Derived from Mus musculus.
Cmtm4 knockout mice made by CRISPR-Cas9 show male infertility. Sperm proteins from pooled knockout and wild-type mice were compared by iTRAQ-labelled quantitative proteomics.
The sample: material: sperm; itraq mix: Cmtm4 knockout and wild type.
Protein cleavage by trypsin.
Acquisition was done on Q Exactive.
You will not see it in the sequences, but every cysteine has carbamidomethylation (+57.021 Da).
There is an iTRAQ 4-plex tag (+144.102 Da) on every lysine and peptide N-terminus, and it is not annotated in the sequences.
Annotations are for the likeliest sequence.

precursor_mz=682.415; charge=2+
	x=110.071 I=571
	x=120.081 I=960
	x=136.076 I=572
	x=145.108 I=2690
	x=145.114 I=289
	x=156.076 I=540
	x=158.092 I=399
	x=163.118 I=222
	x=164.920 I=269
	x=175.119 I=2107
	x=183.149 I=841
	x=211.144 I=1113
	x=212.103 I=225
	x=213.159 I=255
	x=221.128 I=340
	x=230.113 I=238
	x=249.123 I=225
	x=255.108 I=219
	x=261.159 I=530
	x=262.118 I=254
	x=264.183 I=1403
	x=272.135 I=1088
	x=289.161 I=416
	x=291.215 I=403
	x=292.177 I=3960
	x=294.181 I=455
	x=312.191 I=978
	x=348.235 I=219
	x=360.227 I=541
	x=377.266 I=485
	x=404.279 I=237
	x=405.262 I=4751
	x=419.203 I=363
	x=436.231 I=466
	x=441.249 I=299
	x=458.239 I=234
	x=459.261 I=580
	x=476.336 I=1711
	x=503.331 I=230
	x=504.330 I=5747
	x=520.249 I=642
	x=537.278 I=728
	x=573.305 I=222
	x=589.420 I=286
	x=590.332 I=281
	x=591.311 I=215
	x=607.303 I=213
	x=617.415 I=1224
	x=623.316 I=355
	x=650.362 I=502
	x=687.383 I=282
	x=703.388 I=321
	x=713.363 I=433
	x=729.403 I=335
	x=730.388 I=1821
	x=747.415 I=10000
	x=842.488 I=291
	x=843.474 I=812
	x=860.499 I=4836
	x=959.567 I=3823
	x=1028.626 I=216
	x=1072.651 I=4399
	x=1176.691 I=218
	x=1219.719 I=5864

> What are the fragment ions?
mz,ion
175.119,y1+
289.161,y2+
436.231,y3+
537.278,y4+
650.362,y5+
747.415,y6+
860.499,y7+
959.567,y8+
1072.651,y9+
292.177,b1+
405.262,b2+
504.330,b3+
617.415,b4+
158.092,y1-NH3+
272.135,y2-NH3+
419.203,y3-NH3+
520.249,y4-NH3+
729.403,y6-H2O+
730.388,y6-NH3+
842.488,y7-H2O+
843.474,y7-NH3+
264.183,a1+
377.266,a2+
476.336,a3+
589.420,a4+
183.149,internal LP-CO
211.144,internal LP
213.159,internal LV
221.128,internal TF-CO
249.123,internal TF
262.118,internal FN
294.181,internal PLT-H2O
312.191,internal PLT
459.261,internal PLTF
573.305,internal PLTFN
120.081,immonium F
145.108,intact tag

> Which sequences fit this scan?
  FLVLPLTFNR (confidence 99%)

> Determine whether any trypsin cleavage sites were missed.
No missed cleavages.

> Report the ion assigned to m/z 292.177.
The peak at m/z 292.177 comes from b1+, that is, the first residue (F), charge 1+.